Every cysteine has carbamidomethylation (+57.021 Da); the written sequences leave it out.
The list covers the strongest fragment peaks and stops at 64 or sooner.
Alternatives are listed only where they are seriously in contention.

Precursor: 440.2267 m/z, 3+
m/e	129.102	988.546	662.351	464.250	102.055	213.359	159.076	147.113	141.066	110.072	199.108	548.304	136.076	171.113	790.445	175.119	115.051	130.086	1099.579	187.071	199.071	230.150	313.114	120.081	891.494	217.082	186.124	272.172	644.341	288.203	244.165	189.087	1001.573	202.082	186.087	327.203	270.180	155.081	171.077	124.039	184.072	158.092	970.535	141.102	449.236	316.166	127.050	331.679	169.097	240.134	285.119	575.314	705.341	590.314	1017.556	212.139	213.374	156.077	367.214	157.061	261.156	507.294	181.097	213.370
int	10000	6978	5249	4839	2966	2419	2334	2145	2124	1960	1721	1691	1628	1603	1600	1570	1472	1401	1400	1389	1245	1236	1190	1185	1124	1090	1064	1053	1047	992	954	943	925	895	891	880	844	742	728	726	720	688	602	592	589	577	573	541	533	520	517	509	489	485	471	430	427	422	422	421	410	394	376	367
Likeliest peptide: GGSEPTKPTPGYK
Est. probability: 0.99
Modifications: none
Calculated monoisotopic mass: 1317.6565 Da
Precursor mass error: +1.4 ppm
Bonds covered: 8 of 12
Precursor neutral mass: 1317.658 Da
Residues whose order the peaks leave open: P8-T9, P10-Y12
Assigned peaks: y1 147.113 | y4 464.250 | y6 662.351 | y6 2+ 331.679 | y7 790.445 | y8 891.494 | y9 988.546 | b2 115.051 | b3 202.082 | y1-H2O 129.102 | y1-NH3 130.086 | y6-H2O 644.341 | y9-H2O 970.535 | y10-H2O 1099.579 | b3-H2O 184.072 | b4-H2O 313.114 | internal PTK 327.203 | Imm-E 102.055 | Imm-Y 136.076

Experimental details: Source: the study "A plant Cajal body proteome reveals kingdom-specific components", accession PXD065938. Sample origin: Nicotiana benthamiana. Formaldehyde-fixed leaves; FANS then FAPS of CoilinA-GFP particles, ultracentrifugation; or TurboID biotin labelling with streptavidin enrichment. SDS-PAGE in-gel digestion, C18 StageTips; nanoLC-MS/MS on Exploris 480 (top20 HCD) or Q Exactive HF (top7). The sample: material: leaf; extract: streptavidin-enriched biotinylated proteins; treatment: biotin labelling; method: Q Exactive HF, top7; pooled peak list. Peptides were produced with trypsin as the protease. Note that fragments of known charge are reported as if singly charged.